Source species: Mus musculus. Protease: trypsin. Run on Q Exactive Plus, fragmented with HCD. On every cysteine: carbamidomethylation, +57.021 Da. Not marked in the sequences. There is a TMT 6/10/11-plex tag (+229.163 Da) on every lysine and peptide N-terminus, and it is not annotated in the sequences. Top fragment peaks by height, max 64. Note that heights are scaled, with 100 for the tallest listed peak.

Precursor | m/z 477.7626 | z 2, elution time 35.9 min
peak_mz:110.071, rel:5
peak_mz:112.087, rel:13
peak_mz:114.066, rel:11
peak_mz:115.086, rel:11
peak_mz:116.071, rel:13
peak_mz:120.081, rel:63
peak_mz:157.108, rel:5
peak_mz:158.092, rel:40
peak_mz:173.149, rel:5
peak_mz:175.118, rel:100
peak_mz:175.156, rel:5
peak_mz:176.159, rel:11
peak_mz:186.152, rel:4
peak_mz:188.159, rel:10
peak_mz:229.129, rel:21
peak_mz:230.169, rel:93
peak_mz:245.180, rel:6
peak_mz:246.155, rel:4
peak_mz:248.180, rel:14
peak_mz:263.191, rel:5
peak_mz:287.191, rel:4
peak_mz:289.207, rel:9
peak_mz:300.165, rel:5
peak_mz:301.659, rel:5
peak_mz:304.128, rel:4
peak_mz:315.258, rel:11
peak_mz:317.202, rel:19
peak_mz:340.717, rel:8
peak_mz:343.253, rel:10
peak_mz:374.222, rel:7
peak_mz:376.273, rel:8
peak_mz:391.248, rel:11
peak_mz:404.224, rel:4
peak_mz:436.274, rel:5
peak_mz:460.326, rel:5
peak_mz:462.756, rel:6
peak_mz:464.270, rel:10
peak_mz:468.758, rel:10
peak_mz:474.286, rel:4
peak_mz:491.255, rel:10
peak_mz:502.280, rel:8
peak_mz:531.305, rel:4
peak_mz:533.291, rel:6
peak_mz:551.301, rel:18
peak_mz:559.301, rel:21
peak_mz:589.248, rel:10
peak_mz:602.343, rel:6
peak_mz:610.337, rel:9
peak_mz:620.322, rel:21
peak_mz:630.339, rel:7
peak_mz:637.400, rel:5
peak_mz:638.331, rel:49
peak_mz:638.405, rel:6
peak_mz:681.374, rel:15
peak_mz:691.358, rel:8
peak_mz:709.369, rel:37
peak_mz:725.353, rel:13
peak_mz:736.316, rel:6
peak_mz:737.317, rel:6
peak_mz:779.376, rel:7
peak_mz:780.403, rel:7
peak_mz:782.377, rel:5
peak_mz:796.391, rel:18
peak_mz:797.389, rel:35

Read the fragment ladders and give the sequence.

The precursor ion at m/z 477.7626 carries charge 2+, so its neutral mass is 953.511 Da.

y series read C-terminus first; origin at water plus a proton (19.018):
y1 175.118: +156.100 = R
y2 246.155: +71.037 = A
y4 404.224: +158.069 = perhaps A + S, or G + T (order unknown)
y5 491.255: +87.031 = S
Remaining mass between the last y ion and MH+: 463.26 = perhaps A + Y, or F + S, or H + P, after taking off the terminal +229.16 (order unknown)

Take a proton (1.007) as the start and read the b series from the N-terminus:
b1 317.202: +316.195 = S with the terminal +229.16
b2 464.270: +147.068 = F
b3 551.301: +87.031 = S
b4 638.331: +87.030 = S
b5 709.369: +71.038 = A
b6 780.403: +71.034 = A
Between the last b ion and the whole peptide (MH+ - H2O): 156.10 = R

The assignment is SFSSAAR, and calculation gives its mass as 953.513 Da.

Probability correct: 0.99
Annotation:
y1 +R 175.12
y2 +A 246.16
y4 +SA 404.22
y5 +S 491.26
b1 +S 317.20
b2 +F 464.27
b3 +S 551.30
b4 +S 638.33
b5 +A 709.37
b6 +A 780.40
y1-H2O 157.11
y1-NH3 158.09
y2-NH3 229.13
y3-NH3 300.17
b3-H2O 533.29
b4-H2O 620.32
b5-H2O 691.36
a1 289.21
a2 436.27
a4 610.34
a5 681.37
parent-H2O^2 468.76
imm(R-NH3) 112.09
imm(F) 120.08
intact tag 230.17